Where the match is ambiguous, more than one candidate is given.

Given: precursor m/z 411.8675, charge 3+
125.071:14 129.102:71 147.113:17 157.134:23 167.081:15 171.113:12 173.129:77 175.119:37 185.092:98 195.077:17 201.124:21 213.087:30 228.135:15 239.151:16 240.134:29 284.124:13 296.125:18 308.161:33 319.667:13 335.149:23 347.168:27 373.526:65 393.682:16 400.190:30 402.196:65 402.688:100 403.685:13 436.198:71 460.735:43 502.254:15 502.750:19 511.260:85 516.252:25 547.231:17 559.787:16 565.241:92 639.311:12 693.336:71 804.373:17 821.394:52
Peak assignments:
175.119,y1+
335.149,y2+
436.198,y3+
565.241,y4+
693.336,y5+
347.168,y5++
821.394,y6+
460.735,y7++
511.260,y8++
559.787,y9++
373.526,y9+++
213.087,b2+
547.231,y4-H2O+
804.373,y6-NH3+
402.196,y6-H2O++
402.688,y6-NH3++
502.254,y8-H2O++
502.750,y8-NH3++
195.077,b2-H2O+
296.125,b3-H2O+
185.092,a2+
173.129,int TV-CO
201.124,int TV
228.135,int VQ
Match: DPTVQKETC(cam)R
Confidence: firm
Also possible: n/a
Modified residues: carbamidomethylation on C9
Chemical formula: C49H84N16O19S
Calculated monoisotopic mass: 1232.5819 Da
Bonds covered: 9 of 9
Neutral mass: 1232.581 Da
Residues whose order the peaks leave open: none

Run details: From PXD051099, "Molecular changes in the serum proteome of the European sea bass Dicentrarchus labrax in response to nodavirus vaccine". Sample: Dicentrarchus labrax. Conditions of this sample: material: blood serum. Digestion enzyme: trypsin. Measurements were performed with Orbitrap Exploris 480 as the instrument.